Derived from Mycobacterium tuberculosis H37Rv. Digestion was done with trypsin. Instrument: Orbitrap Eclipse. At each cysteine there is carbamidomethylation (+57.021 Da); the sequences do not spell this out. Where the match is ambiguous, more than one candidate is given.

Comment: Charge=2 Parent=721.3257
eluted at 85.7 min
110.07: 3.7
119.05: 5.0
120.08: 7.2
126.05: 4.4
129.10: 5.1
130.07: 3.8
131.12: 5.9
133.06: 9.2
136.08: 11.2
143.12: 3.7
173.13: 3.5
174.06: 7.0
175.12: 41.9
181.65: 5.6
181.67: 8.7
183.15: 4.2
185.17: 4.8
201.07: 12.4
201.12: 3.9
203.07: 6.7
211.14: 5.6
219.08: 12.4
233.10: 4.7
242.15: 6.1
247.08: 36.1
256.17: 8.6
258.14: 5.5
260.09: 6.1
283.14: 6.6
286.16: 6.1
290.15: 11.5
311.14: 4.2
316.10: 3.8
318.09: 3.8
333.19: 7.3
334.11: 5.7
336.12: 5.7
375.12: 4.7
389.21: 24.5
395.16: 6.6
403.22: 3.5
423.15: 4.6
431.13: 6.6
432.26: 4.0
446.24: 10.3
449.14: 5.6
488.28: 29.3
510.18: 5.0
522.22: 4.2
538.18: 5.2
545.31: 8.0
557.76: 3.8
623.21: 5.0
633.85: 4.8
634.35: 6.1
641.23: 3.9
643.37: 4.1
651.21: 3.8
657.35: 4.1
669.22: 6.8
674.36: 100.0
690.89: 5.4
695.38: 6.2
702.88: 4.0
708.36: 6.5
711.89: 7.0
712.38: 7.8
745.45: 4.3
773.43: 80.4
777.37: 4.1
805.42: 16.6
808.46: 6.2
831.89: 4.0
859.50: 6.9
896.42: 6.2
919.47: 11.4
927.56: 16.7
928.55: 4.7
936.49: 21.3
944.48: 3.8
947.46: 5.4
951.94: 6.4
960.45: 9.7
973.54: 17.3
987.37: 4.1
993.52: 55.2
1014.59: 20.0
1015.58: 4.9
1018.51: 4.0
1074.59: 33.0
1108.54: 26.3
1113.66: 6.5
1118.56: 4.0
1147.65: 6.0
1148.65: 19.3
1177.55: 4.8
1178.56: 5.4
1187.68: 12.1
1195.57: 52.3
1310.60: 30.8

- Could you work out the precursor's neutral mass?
  It comes to 1440.637 Da, via (m/z − 1.00728) × 2.

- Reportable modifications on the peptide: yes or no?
  None.

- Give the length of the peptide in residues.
  Residue count: 12.

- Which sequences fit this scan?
  - MDSDGYVWVVDR: secure, 99%

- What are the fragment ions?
  y1 = 175.12 | y2 = 290.15 | y3 = 389.21 | y4 = 488.28 | y5 = 674.36 | y6 = 773.43 | y7 = 936.49 | y8 = 993.52 | y9 = 1108.54 | y10 = 1195.57 | y11 = 1310.60 | b2 = 247.08 | b3 = 334.11 | b4 = 449.14 | b6 = 669.22 | y7-NH3 = 919.47 | y10-H2O = 1177.55 | y10-NH3 = 1178.56 | b3-H2O = 316.10 | b6-H2O = 651.21 | a2 = 219.08 | int. DS = 203.07 | int. SDG = 260.09 | int. VW = 286.16 | int. DSD = 318.09 | int. DGY = 336.12 | int. DSDG = 375.12 | int. SDGY = 423.15 | imm(Y) = 136.08
Further peaks fit a co-eluting peptide: VGVLTNNSLLVSAR/2 at m/z 721.92, with b3 = 256.17 | y3 = 333.19 | y4 = 432.26 | y8 = 859.50 | y9 = 973.54 | y10 = 1074.59 | y11 = 1187.68